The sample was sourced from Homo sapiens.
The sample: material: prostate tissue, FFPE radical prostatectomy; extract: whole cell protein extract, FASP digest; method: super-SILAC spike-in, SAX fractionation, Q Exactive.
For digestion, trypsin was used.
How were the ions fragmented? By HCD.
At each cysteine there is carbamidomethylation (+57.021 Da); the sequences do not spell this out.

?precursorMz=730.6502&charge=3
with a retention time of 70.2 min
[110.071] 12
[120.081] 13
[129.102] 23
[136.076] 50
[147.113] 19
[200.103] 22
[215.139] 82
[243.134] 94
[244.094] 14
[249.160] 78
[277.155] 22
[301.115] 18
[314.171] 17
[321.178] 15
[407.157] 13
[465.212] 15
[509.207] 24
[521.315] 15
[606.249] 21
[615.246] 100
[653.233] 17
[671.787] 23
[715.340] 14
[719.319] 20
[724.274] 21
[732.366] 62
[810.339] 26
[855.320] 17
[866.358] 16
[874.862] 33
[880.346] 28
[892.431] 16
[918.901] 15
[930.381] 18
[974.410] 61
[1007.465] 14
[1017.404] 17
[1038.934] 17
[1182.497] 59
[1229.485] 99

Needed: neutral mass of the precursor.
2188.929 Da, found by subtracting 1.00728 from the m/z and multiplying the difference by 3.

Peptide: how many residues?
20 residues.

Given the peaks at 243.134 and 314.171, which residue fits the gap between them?
For a gap of 71.037, the match is alanine (A), with residue mass 71.037.

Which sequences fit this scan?
IEAQENYIPDHGGGEDSCAK
Reliability: very high
Also possible: none

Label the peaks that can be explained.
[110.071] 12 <imm. H>
[120.081] 13 <?>
[129.102] 23 <y1-H2O>
[136.076] 50 <imm. Y>
[147.113] 19 <y1>
[200.103] 22 <int AQ>
[215.139] 82 <a2>
[243.134] 94 <b2>
[244.094] 14 <int EN>
[249.160] 78 <int YI-CO>
[277.155] 22 <int YI>
[301.115] 18 <int GGGE>
[314.171] 17 <b3>
[321.178] 15 <?>
[407.157] 13 <int ENY>
[465.212] 15 <y4>
[509.207] 24 <y10^2+>
[521.315] 15 <?>
[606.249] 21 <?>
[615.246] 100 <y12^2+>
[653.233] 17 <?>
[671.787] 23 <y13^2+>
[715.340] 14 <?>
[719.319] 20 <?>
[724.274] 21 <?>
[732.366] 62 <?>
[810.339] 26 <y15^2+>
[855.320] 17 <?>
[866.358] 16 <?>
[874.862] 33 <y16^2+>
[880.346] 28 <y9>
[892.431] 16 <?>
[918.901] 15 <?>
[930.381] 18 <y17-NH3^2+>
[974.410] 61 <y18^2+>
[1007.465] 14 <?>
[1017.404] 17 <y10>
[1038.934] 17 <y19^2+>
[1182.497] 59 <?>
[1229.485] 99 <y12>